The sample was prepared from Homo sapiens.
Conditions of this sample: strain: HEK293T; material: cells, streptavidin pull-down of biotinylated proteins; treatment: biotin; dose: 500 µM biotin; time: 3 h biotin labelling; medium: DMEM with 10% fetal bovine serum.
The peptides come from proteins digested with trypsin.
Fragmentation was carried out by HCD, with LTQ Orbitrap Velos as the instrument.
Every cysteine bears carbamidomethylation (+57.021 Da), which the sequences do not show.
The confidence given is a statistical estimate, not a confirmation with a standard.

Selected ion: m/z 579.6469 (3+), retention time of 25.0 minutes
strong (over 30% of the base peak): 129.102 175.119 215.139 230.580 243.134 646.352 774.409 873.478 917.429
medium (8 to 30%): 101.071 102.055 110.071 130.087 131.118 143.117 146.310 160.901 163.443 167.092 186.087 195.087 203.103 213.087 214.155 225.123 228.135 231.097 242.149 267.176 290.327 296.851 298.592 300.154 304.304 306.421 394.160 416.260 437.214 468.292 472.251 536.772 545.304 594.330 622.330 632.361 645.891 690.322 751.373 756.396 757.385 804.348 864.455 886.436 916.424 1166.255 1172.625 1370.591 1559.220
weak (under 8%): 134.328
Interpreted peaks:
175.119,y1 +R
416.260,y3 +QI
545.304,y4 +E
646.352,y5 +T
774.409,y6 +Q
873.478,y7 +V
1172.625,y10 +EGI
243.134,b2 +LE
300.154,b3 +G
437.214,b4 +H
751.373,b7 +KEG
864.455,b8 +I
756.396,y6-H2O
757.385,y6-NH3
225.123,b2-H2O
215.139,a2
167.092,int. GH-CO
195.087,int. GH
203.103,int. TE-CO
213.087,int. TE-H2O
214.155,int. QI-CO
228.135,int. VQ
231.097,int. TE
242.149,int. QI
101.071,immonium Q
102.055,immonium E
110.071,immonium H
Best hit: LEGHKEGIVQTEQIR, secure, 99%
Modified residues: none
Formula: C74H125N23O25
Matched intensity: 61%
Backbone bonds with an ion: 11 of 14
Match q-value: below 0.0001
Source protein: Parafibromin (CDC73, Q6P1J9)
Organism: Homo sapiens
Observed mass: 1735.919 Da
Stretches of unproven order: L1-E2, E6-G7, Q13-I14